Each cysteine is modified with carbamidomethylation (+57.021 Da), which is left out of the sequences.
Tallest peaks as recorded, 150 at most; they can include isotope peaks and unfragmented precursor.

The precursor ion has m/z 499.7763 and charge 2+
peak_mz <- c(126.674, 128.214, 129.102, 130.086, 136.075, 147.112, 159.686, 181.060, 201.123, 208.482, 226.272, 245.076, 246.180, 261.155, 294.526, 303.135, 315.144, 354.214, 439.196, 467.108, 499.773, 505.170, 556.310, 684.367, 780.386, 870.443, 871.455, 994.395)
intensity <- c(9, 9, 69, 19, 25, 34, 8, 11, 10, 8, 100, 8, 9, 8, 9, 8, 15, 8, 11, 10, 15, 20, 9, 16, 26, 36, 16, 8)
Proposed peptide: KWQFYVK, 99%
Calculated mass: 997.5385 Da
Precursor mass error: -0.5 ppm
Source protein: 60S ribosomal protein L13 (CHLRE_14g630100v5, A8IUV7)
Observed mass: 997.538 Da
Residues whose order the peaks leave open: F4-Y5
Identified fragments: y1-H2O at 129.102 | y1-NH3 at 130.086 | Imm-Y at 136.075 | y1 at 147.112 | y2 at 246.180 | internal-QFY at 439.196 | p 2+ at 499.773 | y4 at 556.310 | y5 at 684.367 | y6 at 870.443

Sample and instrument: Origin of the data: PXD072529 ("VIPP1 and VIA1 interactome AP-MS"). The study's record names Synechocystis sp. PCC 6803 and Chlamydomonas reinhardtii. Sample conditions: extract: co-immunoprecipitation eluate, in-gel trypsin digest. The digesting enzyme was trypsin. Fragmentation method: HCD.